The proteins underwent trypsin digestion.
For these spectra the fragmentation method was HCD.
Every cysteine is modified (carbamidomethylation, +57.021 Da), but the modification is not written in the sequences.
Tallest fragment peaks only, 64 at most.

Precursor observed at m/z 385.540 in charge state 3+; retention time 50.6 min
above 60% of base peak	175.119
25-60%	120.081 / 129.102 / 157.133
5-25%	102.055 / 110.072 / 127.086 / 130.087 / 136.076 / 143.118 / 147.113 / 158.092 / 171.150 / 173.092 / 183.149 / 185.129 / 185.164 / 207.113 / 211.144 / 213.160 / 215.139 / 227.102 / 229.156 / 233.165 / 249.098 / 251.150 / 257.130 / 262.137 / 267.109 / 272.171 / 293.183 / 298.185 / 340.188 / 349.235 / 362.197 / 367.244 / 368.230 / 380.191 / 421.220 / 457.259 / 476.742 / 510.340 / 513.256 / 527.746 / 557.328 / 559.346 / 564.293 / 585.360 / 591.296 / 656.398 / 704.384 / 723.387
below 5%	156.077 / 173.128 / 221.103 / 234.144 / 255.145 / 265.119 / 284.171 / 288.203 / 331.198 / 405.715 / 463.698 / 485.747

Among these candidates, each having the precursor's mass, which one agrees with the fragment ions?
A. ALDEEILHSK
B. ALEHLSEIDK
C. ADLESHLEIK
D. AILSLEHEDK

Option B.

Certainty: high, 99%
Marked peaks:
- y(1), 147.11
- y(2), 262.14
- y(5), 591.30
- y(6), 704.38
- y(7)(2+), 421.22
- y(8)(2+), 485.75
- b(2), 185.13
- y(1)-H2O, 129.10
- y(1)-NH3, 130.09
- y(8)-H2O(2+), 476.74
- a(2), 157.13
- int(LEH), 380.19
- immonium E, 102.06
- immonium H, 110.07